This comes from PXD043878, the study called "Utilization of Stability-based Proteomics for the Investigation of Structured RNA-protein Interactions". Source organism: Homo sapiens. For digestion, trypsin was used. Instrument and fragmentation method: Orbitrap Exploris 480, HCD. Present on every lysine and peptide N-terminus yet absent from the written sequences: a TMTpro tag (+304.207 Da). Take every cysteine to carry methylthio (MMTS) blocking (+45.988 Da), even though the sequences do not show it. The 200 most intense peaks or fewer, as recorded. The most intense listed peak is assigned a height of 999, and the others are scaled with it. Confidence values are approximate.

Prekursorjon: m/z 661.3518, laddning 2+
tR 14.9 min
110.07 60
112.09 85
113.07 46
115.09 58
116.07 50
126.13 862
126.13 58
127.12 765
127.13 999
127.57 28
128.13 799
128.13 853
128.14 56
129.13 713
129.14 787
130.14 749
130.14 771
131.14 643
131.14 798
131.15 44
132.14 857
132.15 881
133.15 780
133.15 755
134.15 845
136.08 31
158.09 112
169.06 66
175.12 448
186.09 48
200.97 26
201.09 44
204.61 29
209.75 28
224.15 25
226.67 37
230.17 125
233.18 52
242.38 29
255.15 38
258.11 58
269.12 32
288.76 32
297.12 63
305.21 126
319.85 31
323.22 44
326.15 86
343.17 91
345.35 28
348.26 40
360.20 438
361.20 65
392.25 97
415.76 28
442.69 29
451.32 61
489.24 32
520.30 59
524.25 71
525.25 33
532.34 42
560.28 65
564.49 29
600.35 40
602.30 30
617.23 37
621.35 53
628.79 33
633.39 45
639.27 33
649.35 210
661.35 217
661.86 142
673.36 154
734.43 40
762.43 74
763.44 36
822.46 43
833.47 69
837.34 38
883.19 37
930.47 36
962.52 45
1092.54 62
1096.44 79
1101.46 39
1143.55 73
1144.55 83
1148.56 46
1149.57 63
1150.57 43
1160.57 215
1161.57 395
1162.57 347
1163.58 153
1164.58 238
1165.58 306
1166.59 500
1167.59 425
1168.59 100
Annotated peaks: [(175.12, "y1"), (360.20, "y3"), (489.24, "y4"), (560.28, "y5"), (673.36, "y6"), (930.47, "y8"), (392.25, "b1"), (520.30, "b2"), (649.35, "b3"), (762.43, "b4"), (833.47, "b5"), (962.52, "b6"), (158.09, "y1-17"), (343.17, "y3-17"), (621.35, "a3"), (734.43, "a4"), (661.35, "parent^2"), (258.11, "int. AEG"), (112.09, "Imm-R-17"), (305.21, "tag ion"), (126.13, "reporter ion"), (126.13, "reporter ion"), (127.12, "reporter ion"), (127.13, "reporter ion"), (128.13, "reporter ion"), (128.13, "reporter ion"), (128.14, "reporter ion"), (129.13, "reporter ion"), (129.14, "reporter ion"), (130.14, "reporter ion"), (130.14, "reporter ion"), (131.14, "reporter ion"), (131.14, "reporter ion"), (131.15, "reporter ion"), (132.14, "reporter ion"), (132.15, "reporter ion"), (133.15, "reporter ion"), (133.15, "reporter ion"), (134.15, "reporter ion"), (361.20, "y3 13C"), (661.86, "parent^2 13C"), (763.44, "b4 13C")]
Candidates, best first:
  SQELAEGQR | secure
Chemical formula: C48[13C]7H93N15[15N]2O20
Explained intensity: 76%
Cleavages seen: 7 of 8
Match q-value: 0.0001
Protein match: PDZ and LIM domain protein 5 (PDLIM5, Q96HC4)
Position in protein: 217-225
Taxon: Homo sapiens
Observed mass: 1320.689 Da